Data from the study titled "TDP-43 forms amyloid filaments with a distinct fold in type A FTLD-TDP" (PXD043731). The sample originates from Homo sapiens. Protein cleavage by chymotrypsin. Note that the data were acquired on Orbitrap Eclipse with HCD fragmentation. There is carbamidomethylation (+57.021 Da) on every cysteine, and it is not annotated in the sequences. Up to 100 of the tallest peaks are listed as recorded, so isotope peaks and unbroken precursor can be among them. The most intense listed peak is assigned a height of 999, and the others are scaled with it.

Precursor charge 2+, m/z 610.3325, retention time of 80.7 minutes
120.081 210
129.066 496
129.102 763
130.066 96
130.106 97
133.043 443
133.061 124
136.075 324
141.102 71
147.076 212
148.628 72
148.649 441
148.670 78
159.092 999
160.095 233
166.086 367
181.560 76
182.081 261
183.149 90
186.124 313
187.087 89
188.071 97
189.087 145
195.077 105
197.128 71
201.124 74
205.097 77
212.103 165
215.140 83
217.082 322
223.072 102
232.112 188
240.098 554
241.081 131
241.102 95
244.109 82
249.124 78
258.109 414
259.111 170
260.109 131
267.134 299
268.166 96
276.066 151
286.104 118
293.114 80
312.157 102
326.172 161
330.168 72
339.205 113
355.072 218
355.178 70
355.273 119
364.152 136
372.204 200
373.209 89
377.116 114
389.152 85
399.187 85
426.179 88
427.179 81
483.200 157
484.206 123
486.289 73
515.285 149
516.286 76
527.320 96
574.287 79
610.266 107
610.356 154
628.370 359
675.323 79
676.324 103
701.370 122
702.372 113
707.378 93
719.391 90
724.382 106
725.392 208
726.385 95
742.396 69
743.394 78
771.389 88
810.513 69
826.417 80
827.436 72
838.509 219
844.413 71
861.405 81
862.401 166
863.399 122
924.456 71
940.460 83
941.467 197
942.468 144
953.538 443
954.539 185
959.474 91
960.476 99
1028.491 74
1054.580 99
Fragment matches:
ion	m/z
y1	166.09
y2	267.13
b3	355.27
b5	527.32
b6	628.37
b8	838.51
b9	953.54
b10	1054.58
y2-H2O	249.12
y3-H2O	364.15
y5-H2O	574.29
y9-H2O	960.48
a8	810.51
immonium F	120.08
b9 iso1	954.54
Ranked matches: {"KLIGDTPIDTF": "99%"}
Formula: C56H90N12O18
Theoretical neutral mass: 1218.6496 Da
Precursor error: +0.7 ppm
Cleavages seen: 6 of 10
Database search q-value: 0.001
Measured neutral mass: 1218.650 Da